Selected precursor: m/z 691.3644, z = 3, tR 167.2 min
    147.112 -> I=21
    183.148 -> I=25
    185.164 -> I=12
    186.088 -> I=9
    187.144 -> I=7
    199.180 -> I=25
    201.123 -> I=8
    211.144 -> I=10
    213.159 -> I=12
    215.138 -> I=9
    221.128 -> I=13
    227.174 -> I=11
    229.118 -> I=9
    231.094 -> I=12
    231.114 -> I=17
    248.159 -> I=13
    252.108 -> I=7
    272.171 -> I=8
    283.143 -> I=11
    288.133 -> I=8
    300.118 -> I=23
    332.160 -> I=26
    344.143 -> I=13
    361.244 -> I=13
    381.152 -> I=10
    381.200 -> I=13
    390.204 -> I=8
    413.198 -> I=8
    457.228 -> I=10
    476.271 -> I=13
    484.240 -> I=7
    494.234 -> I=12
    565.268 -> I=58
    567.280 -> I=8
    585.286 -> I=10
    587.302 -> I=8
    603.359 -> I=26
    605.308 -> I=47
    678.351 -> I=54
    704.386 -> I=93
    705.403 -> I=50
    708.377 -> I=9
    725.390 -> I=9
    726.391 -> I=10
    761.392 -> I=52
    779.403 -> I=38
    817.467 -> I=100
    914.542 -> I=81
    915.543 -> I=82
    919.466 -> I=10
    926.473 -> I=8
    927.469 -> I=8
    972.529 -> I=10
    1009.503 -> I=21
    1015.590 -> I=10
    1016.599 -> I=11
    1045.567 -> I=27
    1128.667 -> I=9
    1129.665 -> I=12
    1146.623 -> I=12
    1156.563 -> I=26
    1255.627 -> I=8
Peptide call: HNELALTFTEVIVEDLTK
Est. probability: 0.90
Alternatives: -
Monoisotopic mass: 2071.0837 Da | Precursor error: -6.0 ppm | Precursor neutral mass: 2071.071 Da
Fragment annotation:
147.112 → y1+
185.164 → int VI-CO
187.144 → int LT-CO
201.123 → int EV-CO
213.159 → int VI
215.138 → int LT
229.118 → int EV
248.159 → y2+
252.108 → b2+
283.143 → b5++
344.143 → int VED
361.244 → y3+
381.152 → b3+
381.200 → b7-H2O++
390.204 → b7++
457.228 → int IVED
476.271 → y4+
494.234 → b4+
565.268 → b5+
587.302 → y5-H2O+
605.308 → y5+
678.351 → b6+
704.386 → y6+
725.390 → b13-H2O++
761.392 → b7-H2O+
779.403 → b7+
817.467 → y7+
926.473 → b8+
927.469 → b8+ M+1
1009.503 → b9-H2O+
1045.567 → y9+
1146.623 → y10+
1156.563 → b10+
1255.627 → b11+

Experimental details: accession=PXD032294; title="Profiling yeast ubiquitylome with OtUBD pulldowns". The origin of the sample is Saccharomyces cerevisiae. Conditions of this sample: material: whole cell lysate, affinity pulldown eluate; medium: YPD; time: mid-exponential phase. The digesting enzyme was trypsin. MS used: Q Exactive.